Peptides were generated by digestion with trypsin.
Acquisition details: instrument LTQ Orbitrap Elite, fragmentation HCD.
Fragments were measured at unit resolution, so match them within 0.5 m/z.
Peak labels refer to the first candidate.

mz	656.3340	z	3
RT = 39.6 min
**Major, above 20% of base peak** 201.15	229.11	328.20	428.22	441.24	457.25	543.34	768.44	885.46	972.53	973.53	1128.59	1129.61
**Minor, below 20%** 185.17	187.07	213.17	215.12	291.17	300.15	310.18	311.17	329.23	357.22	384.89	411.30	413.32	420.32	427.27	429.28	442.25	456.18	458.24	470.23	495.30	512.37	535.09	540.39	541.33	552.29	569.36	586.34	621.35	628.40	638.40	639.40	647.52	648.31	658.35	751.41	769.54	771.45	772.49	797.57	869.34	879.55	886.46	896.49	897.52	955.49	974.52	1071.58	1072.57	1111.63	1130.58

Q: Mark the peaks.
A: 201.15 -> a2, 229.11 -> b2, 300.15 -> a3, 310.18 -> y2, 328.20 -> b3, 413.32 -> a4, 441.24 -> b4, 442.25 -> b4 M+1, 457.25 -> y3, 458.24 -> y3 M+1, 512.37 -> a5, 540.39 -> b5, 586.34 -> y4, 751.41 -> b7-NH3, 768.44 -> b7, 771.45 -> y6, 885.46 -> y7, 896.49 -> b9, 955.49 -> y8-NH3, 972.53 -> y8, 973.53 -> y8 M+1, 1071.58 -> y9, 1072.57 -> y9 M+1, 1128.59 -> y10, 1129.61 -> y10 M+1

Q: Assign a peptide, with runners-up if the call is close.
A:
1. IDVLVNNAGVSNNAEFYK	confident, 99%

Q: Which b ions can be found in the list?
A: b2, b3, b4, b5, b7 and b9.

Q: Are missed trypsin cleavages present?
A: There are none.